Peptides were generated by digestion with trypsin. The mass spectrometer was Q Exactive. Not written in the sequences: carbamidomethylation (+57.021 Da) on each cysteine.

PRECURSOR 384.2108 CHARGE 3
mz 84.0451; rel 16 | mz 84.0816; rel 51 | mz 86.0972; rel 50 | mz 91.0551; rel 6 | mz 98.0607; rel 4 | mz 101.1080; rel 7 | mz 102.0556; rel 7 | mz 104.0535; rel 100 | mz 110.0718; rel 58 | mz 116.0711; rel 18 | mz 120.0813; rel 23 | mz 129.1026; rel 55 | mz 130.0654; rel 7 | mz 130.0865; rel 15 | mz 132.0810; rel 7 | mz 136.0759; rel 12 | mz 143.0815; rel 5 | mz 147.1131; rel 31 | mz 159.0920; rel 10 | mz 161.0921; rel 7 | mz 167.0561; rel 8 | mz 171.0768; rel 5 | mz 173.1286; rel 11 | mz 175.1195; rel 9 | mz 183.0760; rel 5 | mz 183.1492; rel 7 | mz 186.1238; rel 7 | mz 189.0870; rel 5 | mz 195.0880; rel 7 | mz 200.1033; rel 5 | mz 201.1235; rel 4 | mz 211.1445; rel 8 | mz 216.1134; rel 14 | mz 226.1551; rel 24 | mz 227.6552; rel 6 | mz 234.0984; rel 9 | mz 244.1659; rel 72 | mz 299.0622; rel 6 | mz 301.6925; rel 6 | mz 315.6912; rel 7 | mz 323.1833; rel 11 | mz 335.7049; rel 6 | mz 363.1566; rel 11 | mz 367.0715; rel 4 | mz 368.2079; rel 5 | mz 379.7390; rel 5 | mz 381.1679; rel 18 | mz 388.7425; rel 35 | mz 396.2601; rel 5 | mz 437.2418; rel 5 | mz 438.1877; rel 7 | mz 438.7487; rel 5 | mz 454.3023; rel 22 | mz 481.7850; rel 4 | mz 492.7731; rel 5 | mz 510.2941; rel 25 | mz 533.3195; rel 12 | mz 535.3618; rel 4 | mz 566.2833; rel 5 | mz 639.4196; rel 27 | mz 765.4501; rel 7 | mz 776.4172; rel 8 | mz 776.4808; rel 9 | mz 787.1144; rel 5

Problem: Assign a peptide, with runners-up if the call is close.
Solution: MGWHGKPLPK, firm, 99%

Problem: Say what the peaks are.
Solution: 147.11 is y1+, 244.17 is y2+, 454.30 is y4+, 227.66 is y4++, 639.42 is y6+, 776.48 is y7+, 388.74 is y7++, 481.79 is y8++, 510.29 is y9++, 129.10 is y1-H2O+, 130.09 is y1-NH3+, 226.16 is y2-H2O+, 183.15 is PL-CO internal, 186.12 is GK internal, 195.09 is HG internal, 211.14 is PL internal, 323.18 is HGK internal, 381.17 is GWH internal, 396.26 is GKPL internal, 438.19 is GWHG internal, 84.08 is immonium K-NH3, 86.10 is immonium L/I, 101.11 is immonium K, 104.05 is immonium M, 110.07 is immonium H, 159.09 is immonium W

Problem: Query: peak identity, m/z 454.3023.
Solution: The annotation at m/z 454.3023 is y4+, which stands for the last 4 residues (PLPK), charge 1+.